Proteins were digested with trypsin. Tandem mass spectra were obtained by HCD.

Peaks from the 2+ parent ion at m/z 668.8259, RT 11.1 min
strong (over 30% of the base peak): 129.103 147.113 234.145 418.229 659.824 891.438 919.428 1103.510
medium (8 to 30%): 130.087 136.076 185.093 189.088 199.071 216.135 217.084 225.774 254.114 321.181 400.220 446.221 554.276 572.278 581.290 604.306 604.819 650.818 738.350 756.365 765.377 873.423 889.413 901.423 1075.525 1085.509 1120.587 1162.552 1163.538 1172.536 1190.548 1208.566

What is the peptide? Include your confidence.
ESAQRPSYPSSK - 0.99

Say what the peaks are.
y1-H2O+ at 129.103, y1-NH3+ at 130.087, immonium Y at 136.076, y1+ at 147.113, int(PS) at 185.093, a2+ at 189.088, b2-H2O+ at 199.071, y2-H2O+ at 216.135, b2+ at 217.084, y2+ at 234.145, y3+ at 321.181, y4-H2O+ at 400.220, y4+ at 418.229, b5-H2O+ at 554.276, b5+ at 572.278, y5+ at 581.290, y11++ at 604.306, prec-H2O++ at 659.824, b7-H2O+ at 738.350, b7+ at 756.365, y7+ at 765.377, a8+ at 891.438, b8-H2O+ at 901.423, b8+ at 919.428, a10+ at 1075.525, b10-H2O+ at 1085.509, b10+ at 1103.510, y10+ at 1120.587, a11+ at 1162.552, b11-H2O+ at 1172.536, b11+ at 1190.548

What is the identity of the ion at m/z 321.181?
Ion: y3+. m/z: 321.181. Corresponds to the last 3 residues (SSK), charge 1+.

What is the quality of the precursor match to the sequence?
Compared with the calculated m/z (668.8282), the error amounts to -3.5 ppm.

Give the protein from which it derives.
Protein SGT1 homolog (A0A3B6GRW0), residues 327 to 338; number of other genes with the same peptide: 9.

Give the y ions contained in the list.
y1, y2, y3, y4, y5, y7, y10 and y11.